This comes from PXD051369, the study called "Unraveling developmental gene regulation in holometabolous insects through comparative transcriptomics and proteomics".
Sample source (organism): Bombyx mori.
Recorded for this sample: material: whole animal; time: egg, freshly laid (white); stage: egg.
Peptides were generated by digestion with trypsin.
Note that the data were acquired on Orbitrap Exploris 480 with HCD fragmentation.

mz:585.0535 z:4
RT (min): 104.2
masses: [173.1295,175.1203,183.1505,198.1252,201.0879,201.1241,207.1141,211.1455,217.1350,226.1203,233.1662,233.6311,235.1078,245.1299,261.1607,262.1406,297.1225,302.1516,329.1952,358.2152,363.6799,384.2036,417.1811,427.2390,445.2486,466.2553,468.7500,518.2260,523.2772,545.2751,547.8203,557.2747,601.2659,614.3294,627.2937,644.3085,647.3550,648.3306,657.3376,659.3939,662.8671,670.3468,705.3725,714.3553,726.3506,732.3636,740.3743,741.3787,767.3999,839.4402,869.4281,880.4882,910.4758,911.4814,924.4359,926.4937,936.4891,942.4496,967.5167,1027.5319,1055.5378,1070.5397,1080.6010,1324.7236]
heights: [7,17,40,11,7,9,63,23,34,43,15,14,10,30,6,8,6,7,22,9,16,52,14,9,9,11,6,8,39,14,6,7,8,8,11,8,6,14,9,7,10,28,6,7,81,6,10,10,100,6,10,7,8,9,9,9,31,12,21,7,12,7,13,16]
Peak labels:
| m/z | ion |
|---|---|
| 175.1203 | y1 |
| 233.6311 | y4 2+ |
| 262.1406 | y5 2+ |
| 302.1516 | int. PFG |
| 329.1952 | y3 |
| 358.2152 | int. PFL |
| 384.2036 | y7 2+ |
| 466.2553 | y4 |
| 518.2260 | int. PQYE |
| 523.2772 | y5 |
| 662.8671 | y12 2+ |
| 670.3468 | y6 |
| 732.3636 | int. PQYETI |
| 767.3999 | y7 |
| 880.4882 | y8 |
| 967.5167 | y9 |
| 1080.6010 | y10 |
| 1324.7236 | y12 |
Ranked matches:
#1 GSPQYETIHPFLSLPFGHGPR - 99%
Calculated monoisotopic mass: 2336.1702 Da | Mass error: +6.3 ppm | Intensity explained: 36% | Bonds covered: 10 of 20 | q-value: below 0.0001 | Residues whose order the peaks leave open: G1-H9, P10-F11, G19-P20
Looks chimeric with: SFPLPGFDKY [z=2] - b2 235.1078, b4 445.2486, y6 726.3506, y7 839.4402, y8 936.4891